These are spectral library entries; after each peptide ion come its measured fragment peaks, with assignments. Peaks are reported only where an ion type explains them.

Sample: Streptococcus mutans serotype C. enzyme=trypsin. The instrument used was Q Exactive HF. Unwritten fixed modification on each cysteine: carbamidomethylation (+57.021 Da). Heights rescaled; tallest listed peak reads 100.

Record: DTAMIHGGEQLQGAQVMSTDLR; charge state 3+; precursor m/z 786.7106
m/z: 217.081 Int.: 11 b2
m/z: 270.107 Int.: 13 b3-H2O
m/z: 288.119 Int.: 13 b3
m/z: 288.203 Int.: 96 y2
m/z: 591.309 Int.: 40 y5
m/z: 669.806 Int.: 18 b13(2+)
m/z: 722.349 Int.: 100 y6
m/z: 821.421 Int.: 62 y7
m/z: 912.389 Int.: 17 b9
m/z: 949.464 Int.: 42 y8
m/z: 1020.507 Int.: 17 y9
m/z: 1040.447 Int.: 72 b10
m/z: 1077.533 Int.: 78 y10
m/z: 1153.520 Int.: 17 b11
m/z: 1205.599 Int.: 19 y11
m/z: 1281.573 Int.: 12 b12
Confidence: 0.99

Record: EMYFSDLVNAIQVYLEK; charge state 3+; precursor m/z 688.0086
m/z: 158.092 Int.: 23 internal-NA-CO
m/z: 186.088 Int.: 24 internal-NA
m/z: 233.095 Int.: 34 a2
m/z: 258.145 Int.: 20 y2-H2O
m/z: 263.139 Int.: 24 internal-VY
m/z: 283.146 Int.: 27 internal-YF-CO
m/z: 299.173 Int.: 21 internal-NAI
m/z: 311.140 Int.: 21 internal-YF
m/z: 316.149 Int.: 21 internal-SDL
m/z: 389.239 Int.: 29 y3
m/z: 406.143 Int.: 33 b3-H2O
m/z: 552.304 Int.: 83 y4
m/z: 651.368 Int.: 37 y5
m/z: 762.399 Int.: 29 y6-NH3
m/z: 773.282 Int.: 29 b6
m/z: 779.429 Int.: 94 y6
m/z: 892.511 Int.: 37 y7
m/z: 963.542 Int.: 24 y8
m/z: 1077.594 Int.: 100 y9
Confidence: 0.99

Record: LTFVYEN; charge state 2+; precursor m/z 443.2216
m/z: 72.081 Int.: 22 V immonium
m/z: 74.061 Int.: 2 T immonium
m/z: 84.045 Int.: 15 E-H2O immonium
m/z: 86.097 Int.: 67 L/I immonium
m/z: 87.056 Int.: 27 N immonium
m/z: 102.055 Int.: 26 E immonium
m/z: 116.034 Int.: 2 y1-NH3
m/z: 120.081 Int.: 54 F immonium
m/z: 133.061 Int.: 100 y1
m/z: 136.076 Int.: 63 Y immonium
m/z: 187.143 Int.: 10 a2
m/z: 197.128 Int.: 13 b2-H2O
m/z: 215.139 Int.: 9 b2
m/z: 219.149 Int.: 19 internal-FV-CO
m/z: 221.128 Int.: 5 internal-TF-CO
m/z: 235.143 Int.: 7 internal-VY-CO
m/z: 244.092 Int.: 17 y2-H2O
m/z: 247.144 Int.: 11 internal-FV
m/z: 249.123 Int.: 17 internal-TF
m/z: 262.102 Int.: 2 y2
m/z: 263.138 Int.: 3 internal-VY
m/z: 265.118 Int.: 15 internal-YE-CO
m/z: 293.113 Int.: 23 internal-YE
m/z: 344.196 Int.: 44 b3-H2O
m/z: 348.192 Int.: 9 internal-TFV
m/z: 362.209 Int.: 12 b3
m/z: 425.164 Int.: 3 y3
m/z: 433.279 Int.: 7 a4
m/z: 461.276 Int.: 3 b4
Confidence: 0.95

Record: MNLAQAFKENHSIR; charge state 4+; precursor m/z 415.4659
m/z: 120.081 Int.: 100 F immonium
m/z: 175.119 Int.: 43 y1
m/z: 271.141 Int.: 22 internal-AQA
m/z: 375.235 Int.: 44 y3
m/z: 551.295 Int.: 41 y9(2+)
m/z: 606.809 Int.: 24 y10-NH3(2+)
m/z: 607.310 Int.: 29 y10-NH3(2+) isotope
m/z: 626.338 Int.: 36 y5
m/z: 650.843 Int.: 79 y11(2+)
m/z: 755.382 Int.: 78 y6
m/z: 883.471 Int.: 32 y7
Confidence: 0.99

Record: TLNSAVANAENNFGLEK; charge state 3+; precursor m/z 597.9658
m/z: 129.102 Int.: 13 y1-H2O
m/z: 130.086 Int.: 8 y1-NH3
m/z: 143.117 Int.: 12 internal-AV-CO
m/z: 147.112 Int.: 12 y1
m/z: 158.092 Int.: 6 internal-AN-CO
m/z: 171.112 Int.: 9 internal-AV
m/z: 186.087 Int.: 15 internal-AN
m/z: 187.143 Int.: 100 a2
m/z: 202.081 Int.: 23 internal-NS
m/z: 215.138 Int.: 24 b2
m/z: 229.093 Int.: 6 internal-NN
m/z: 255.109 Int.: 7 internal-NSA-H2O
m/z: 258.144 Int.: 17 y2-H2O
m/z: 273.118 Int.: 23 internal-NSA
m/z: 276.155 Int.: 12 y2
m/z: 311.169 Int.: 7 b3-H2O
m/z: 329.180 Int.: 9 b3
m/z: 372.189 Int.: 7 internal-NSAV
m/z: 389.239 Int.: 8 y3
m/z: 398.201 Int.: 5 b4-H2O
m/z: 433.182 Int.: 5 internal-NNFG
m/z: 446.259 Int.: 38 y4
m/z: 469.239 Int.: 15 b5-H2O
m/z: 487.252 Int.: 11 b5
m/z: 568.307 Int.: 13 b6-H2O
m/z: 569.297 Int.: 5 b6-NH3
m/z: 586.318 Int.: 10 b6
m/z: 593.329 Int.: 23 y5
m/z: 639.343 Int.: 7 b7-H2O
m/z: 690.338 Int.: 5 y6-NH3
m/z: 707.370 Int.: 22 y6
m/z: 804.385 Int.: 14 y7-NH3
m/z: 821.413 Int.: 57 y7
m/z: 932.439 Int.: 10 y8-H2O
m/z: 933.437 Int.: 11 y8-NH3
m/z: 950.454 Int.: 31 y8
m/z: 1021.493 Int.: 18 y9
m/z: 1118.504 Int.: 5 y10-NH3
m/z: 1135.535 Int.: 10 y10
m/z: 1206.571 Int.: 12 y11
Confidence: 0.99

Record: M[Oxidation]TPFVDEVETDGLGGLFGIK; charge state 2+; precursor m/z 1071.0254
m/z: 217.133 Int.: 64 internal-PF-CO
m/z: 221.095 Int.: 18 a2
m/z: 245.128 Int.: 100 internal-PF
m/z: 249.090 Int.: 54 b2
m/z: 344.194 Int.: 18 internal-PFV
m/z: 459.223 Int.: 29 internal-PFVD
m/z: 464.286 Int.: 24 y4
m/z: 588.262 Int.: 21 internal-PFVDE
m/z: 634.398 Int.: 16 y6
m/z: 691.409 Int.: 21 y7
m/z: 861.521 Int.: 91 y9
m/z: 976.560 Int.: 19 y10
m/z: 1077.586 Int.: 69 y11
m/z: 1206.623 Int.: 85 y12
m/z: 1305.689 Int.: 56 y13
m/z: 1434.728 Int.: 24 y14
m/z: 1549.755 Int.: 74 y15
m/z: 1892.919 Int.: 22 y18
Confidence: 0.99